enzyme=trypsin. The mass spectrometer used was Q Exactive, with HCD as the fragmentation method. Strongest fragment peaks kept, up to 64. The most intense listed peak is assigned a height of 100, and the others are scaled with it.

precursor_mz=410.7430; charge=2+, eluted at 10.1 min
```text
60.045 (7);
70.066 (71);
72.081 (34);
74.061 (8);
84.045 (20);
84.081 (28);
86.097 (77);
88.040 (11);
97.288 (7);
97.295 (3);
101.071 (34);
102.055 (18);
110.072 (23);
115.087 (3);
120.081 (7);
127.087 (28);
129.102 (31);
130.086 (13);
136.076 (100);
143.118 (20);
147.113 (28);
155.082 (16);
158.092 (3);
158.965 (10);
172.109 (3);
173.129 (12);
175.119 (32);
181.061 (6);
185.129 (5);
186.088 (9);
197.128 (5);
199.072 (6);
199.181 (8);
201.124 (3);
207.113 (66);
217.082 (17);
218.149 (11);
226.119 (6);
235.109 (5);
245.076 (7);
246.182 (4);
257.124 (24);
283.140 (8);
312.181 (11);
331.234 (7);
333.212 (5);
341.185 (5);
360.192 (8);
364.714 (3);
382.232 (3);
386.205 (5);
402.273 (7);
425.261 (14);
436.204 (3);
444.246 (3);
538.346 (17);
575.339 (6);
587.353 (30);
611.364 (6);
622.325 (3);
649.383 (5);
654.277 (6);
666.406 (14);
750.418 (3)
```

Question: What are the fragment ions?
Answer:
m/z 175.119: y1 +R
m/z 312.181: y2 +H
m/z 425.261: y3 +L
m/z 538.346: y4 +I
m/z 666.406: y5 +Q
m/z 382.232: y6^2 +P
m/z 155.082: b2 +GP
m/z 283.140: b3 +Q
m/z 158.092: y1-NH3
m/z 649.383: y5-NH3
m/z 127.087: a2
m/z 70.066: imm(P)
m/z 84.045: imm(Q-NH3)
m/z 86.097: imm(L/I)
m/z 101.071: imm(Q)
m/z 110.072: imm(H)

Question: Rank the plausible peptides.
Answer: GPQILHR, 99%
Probable second peptide in the scan: AYGQALAK (2+, m/z 411.23): y1 147.113, y2 218.149, b2 235.109, y3 331.234, y4 402.273, y6 587.353, y7 750.418